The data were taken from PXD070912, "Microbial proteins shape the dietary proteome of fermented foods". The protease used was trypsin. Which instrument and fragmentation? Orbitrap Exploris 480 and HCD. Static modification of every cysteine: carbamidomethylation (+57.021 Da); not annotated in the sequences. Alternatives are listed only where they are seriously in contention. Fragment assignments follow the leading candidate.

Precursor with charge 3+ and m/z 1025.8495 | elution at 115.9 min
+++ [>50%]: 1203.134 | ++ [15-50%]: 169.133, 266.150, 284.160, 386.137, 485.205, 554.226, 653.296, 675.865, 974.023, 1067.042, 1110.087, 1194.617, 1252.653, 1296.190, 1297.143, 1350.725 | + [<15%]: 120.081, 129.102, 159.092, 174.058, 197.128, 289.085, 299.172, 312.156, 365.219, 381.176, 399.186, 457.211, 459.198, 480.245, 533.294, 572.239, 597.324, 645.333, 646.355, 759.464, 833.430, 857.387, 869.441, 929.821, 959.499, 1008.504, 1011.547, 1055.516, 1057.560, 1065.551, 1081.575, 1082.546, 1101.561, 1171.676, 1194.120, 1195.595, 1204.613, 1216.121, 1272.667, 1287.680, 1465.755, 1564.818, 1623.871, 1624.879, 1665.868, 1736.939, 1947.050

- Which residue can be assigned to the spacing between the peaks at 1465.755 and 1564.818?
  Difference 99.063, in line with valine (V) (residue mass 99.068).

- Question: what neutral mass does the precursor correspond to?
  With 1.00728 as the proton mass, (m/z − 1.00728) × 3 = 3074.527 Da.

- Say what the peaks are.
  y21++	1203.134
y11	1350.725
y20++	1110.087
b5-H2O	554.226
y17++	974.023
b3	386.137
b6-H2O	653.296
y23++	1296.190
PVS-H2O internal	266.150
b4	485.205
PV-CO internal	169.133
y22++	1252.653
PVS internal	284.160
y21-NH3++	1194.617
y11++	675.865
y12	1465.755
y25+++	929.821
a4	457.211
PV internal	197.128
y20-NH3++	1101.561
y14	1665.868
y19++	1081.575
DPV internal	312.156
y8	1011.547
b5	572.239
y21-H2O++	1194.120
PLATVD internal	597.324
b7	857.387
y1-H2O	129.102
b1	174.058
y4	533.294
y6	759.464
y17	1947.050
immonium W	159.092
y13	1564.818
y14++	833.430
WGNT internal	459.198
DPVS internal	399.186
b2	289.085

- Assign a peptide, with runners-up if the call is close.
  #1 [Acetyl]-MDPVSVWGNTPLATVDPEIHDLIEKEK (0.99)